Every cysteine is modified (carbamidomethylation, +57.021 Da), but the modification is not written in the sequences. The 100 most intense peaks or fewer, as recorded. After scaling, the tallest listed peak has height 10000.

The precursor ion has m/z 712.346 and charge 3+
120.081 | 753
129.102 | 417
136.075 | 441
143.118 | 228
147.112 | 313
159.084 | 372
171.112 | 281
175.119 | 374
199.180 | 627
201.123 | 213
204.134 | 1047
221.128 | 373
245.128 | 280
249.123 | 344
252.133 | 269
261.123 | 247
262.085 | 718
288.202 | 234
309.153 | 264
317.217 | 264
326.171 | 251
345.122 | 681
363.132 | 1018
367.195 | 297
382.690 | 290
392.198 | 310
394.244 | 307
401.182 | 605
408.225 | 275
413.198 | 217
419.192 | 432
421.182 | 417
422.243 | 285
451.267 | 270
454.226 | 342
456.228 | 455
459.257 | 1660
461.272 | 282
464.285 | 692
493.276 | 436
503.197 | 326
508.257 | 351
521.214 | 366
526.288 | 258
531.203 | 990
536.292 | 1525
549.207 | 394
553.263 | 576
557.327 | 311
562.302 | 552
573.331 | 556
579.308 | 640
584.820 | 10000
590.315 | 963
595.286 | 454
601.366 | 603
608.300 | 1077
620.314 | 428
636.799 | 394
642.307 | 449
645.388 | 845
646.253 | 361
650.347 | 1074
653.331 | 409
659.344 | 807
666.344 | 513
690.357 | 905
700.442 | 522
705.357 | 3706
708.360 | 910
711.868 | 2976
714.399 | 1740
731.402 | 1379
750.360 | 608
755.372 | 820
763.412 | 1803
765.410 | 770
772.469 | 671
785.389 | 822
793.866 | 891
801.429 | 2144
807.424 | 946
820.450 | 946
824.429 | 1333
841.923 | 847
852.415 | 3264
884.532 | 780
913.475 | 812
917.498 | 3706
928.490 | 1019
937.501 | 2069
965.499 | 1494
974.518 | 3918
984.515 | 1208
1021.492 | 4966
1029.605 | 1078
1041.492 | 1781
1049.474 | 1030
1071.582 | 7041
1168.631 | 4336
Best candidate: M[Oxidation]NTWPYGTPPGPGIADFIGK (99%)
Molecular formula: C99H143N23O28S
Matched intensity: 44%
Cleavages seen: 15 of 19
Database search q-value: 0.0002
Source protein: Dienelactone hydrolase domain-containing protein (PPAR00522_LOCUS7713, A0A7S0UT84)
Precursor neutral mass: 2134.016 Da
Order taken from the database: M1-N2, Y6-T8, G13-I14
Identified fragments: 120.08 -> imm F; 129.10 -> y1-H2O; 136.08 -> imm Y; 143.12 -> int GI-CO; 147.11 -> y1; 171.11 -> int GI; 204.13 -> y2; 252.13 -> int PPG; 261.12 -> int PY; 262.09 -> b2; 309.15 -> int PGPG; 317.22 -> y3; 345.12 -> b3-H2O; 363.13 -> b3; 419.19 -> int PYGT; 454.23 -> int PGIAD; 459.26 -> y9++; 464.29 -> y4; 493.28 -> int PGPGIA; 521.21 -> a4; 531.20 -> b4-H2O; 536.29 -> y11++; 549.21 -> b4; 579.31 -> y5; 584.82 -> y12++; 646.25 -> b5; 650.35 -> y6; 785.39 -> y16-NH3++; 820.45 -> y8; 917.50 -> y9; 974.52 -> y10; 1071.58 -> y11; 1168.63 -> y12

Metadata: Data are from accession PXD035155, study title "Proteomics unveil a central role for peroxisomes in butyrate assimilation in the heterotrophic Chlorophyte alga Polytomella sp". Organism(s): Polytomella sp. SAG 198.80. Protease used: trypsin. Analysis was carried out on Q Exactive HF.